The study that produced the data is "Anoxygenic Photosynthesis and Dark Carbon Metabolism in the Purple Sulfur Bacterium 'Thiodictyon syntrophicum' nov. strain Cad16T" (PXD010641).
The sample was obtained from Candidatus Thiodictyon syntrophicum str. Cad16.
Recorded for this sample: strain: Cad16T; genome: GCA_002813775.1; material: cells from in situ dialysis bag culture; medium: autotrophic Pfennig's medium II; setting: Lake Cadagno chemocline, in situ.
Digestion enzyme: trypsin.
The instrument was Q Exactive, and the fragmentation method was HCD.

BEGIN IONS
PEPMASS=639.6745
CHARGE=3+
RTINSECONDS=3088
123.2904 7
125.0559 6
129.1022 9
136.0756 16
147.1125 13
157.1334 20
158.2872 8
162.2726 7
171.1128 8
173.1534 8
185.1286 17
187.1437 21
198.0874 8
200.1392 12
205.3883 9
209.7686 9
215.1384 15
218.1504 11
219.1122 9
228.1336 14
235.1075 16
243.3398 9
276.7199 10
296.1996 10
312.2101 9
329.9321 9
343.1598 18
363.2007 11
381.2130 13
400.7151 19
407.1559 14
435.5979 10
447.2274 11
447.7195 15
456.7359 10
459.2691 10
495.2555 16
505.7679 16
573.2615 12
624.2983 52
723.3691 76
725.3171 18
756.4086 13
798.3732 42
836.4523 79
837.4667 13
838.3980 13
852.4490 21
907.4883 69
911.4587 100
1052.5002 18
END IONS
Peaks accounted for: 147.11 = y1 +K, 218.15 = y2 +A, 381.21 = y3 +Y, 495.26 = y4 +N, 624.30 = y5 +E, 723.37 = y6 +V, 836.45 = y7 +L, 907.49 = y8 +A, 215.14 = b2 +LT, 911.46 = b8, 505.77 = b9^2 +V, 129.10 = y1-18, 200.14 = y2-18, 363.20 = y3-18, 447.23 = b8-18^2, 447.72 = b8-17^2, 187.14 = a2, 157.13 = internal AL-28, 171.11 = internal VA, 185.13 = internal AL, 228.13 = internal QV, 235.11 = internal YA, 343.16 = internal VEN, 407.16 = internal ENY, 136.08 = Imm-Y
First choice: LTGREPEQVALVENYAK
Est. probability: 99%
Molecular formula: C84H137N23O28 | Monoisotopic mass: 1916.0003 Da | Precursor error: +0.7 ppm | Bonds covered: 10 of 16 | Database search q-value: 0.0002 | Species: Candidatus Thiodictyon | Order taken from the database: L1-T2, G3-Q8